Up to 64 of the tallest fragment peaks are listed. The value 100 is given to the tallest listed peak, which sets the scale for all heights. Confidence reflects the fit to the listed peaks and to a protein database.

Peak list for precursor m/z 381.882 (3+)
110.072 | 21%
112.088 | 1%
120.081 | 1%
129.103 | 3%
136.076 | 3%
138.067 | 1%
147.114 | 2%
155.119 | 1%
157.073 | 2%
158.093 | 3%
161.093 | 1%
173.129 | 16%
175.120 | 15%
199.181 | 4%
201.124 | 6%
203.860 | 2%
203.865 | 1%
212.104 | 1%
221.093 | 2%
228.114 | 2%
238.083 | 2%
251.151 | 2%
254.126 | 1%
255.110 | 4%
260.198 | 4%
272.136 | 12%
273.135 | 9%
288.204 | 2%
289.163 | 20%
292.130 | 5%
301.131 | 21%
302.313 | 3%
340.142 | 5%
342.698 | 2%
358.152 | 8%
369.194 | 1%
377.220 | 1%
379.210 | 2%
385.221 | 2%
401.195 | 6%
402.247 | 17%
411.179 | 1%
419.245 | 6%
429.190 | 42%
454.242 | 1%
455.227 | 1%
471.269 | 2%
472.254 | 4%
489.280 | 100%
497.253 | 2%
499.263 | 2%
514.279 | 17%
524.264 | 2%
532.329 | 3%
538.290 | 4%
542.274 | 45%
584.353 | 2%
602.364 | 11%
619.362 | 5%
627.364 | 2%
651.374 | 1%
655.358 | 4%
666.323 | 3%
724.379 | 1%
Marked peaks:
- y1+, 175.120
- y2+, 289.163
- y3+, 402.247
- y4+, 489.280
- y5+, 602.364
- b2+, 301.131
- b3+, 358.152
- b4+, 429.190
- b5+, 542.274
- b6+, 655.358
- y1-NH3+, 158.093
- y2-NH3+, 272.136
- y3-NH3+, 385.221
- y4-H2O+, 471.269
- y4-NH3+, 472.254
- y5-H2O+, 584.353
- b3-H2O+, 340.142
- b4-H2O+, 411.179
- b5-H2O+, 524.264
- b7-H2O+, 724.379
- a2+, 273.135
- a4+, 401.195
- a5+, 514.279
- a6+, 627.364
- internal IS-CO, 173.129
- internal IS, 201.124
- internal YG, 221.093
- internal YGA, 292.130
- H immonium, 110.072
- R-NH3 immonium, 112.088
- Y immonium, 136.076
Peptide matches: {"HYGALISLNR": "confident"}
Mods: none | Formula: C51H82N16O14 | Matched intensity: 84%

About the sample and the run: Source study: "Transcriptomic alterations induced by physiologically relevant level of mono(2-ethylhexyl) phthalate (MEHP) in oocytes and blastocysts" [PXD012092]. The sample under study is from Bos taurus. The study tests whether a physiologically relevant residual level of MEHP (20 nM) during in vitro maturation of bovine oocytes alters the oocytes and the blastocysts derived from them. The oocytes were matured with or without MEHP for 22 h, and a feasibility proteomic comparison was made on pools of 200 mature oocytes per group (control and MEHP). Conditions of this sample: material: in vitro matured oocytes (pool of 200). Digestion of the proteins employed trypsin. Spectrometer: Q Exactive.